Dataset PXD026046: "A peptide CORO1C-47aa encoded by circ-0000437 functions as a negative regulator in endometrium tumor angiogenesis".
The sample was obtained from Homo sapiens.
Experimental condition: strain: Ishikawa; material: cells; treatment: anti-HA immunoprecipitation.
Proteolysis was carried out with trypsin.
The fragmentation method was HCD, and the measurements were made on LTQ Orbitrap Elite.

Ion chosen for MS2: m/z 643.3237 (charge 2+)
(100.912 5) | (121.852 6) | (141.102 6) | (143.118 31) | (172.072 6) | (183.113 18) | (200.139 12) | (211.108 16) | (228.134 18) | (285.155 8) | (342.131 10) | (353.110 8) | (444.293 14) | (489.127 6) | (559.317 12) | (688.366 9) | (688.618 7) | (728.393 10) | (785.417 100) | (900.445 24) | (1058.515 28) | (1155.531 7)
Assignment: LNGTDPED(cam)VIR (speculative, 35%); alternatively LNGTDPE(cam)DVIR (speculative, 5%); alternatively none of these (tentative, 60%)
The doubt is over which residue is modified.
Neutral mass: 1284.633 Da
Fragment assignments (first sequence): {"int(NG)": 172.072, "a(2)": 200.139, "b(2)-NH3": 211.108, "b(2)": 228.134, "b(3)": 285.155, "int(DPE)": 342.131, "y(4)": 559.317, "y(5)": 688.366, "y(6)": 785.417, "y(7)": 900.445, "y(9)": 1058.515, "y(10)-NH3": 1155.531}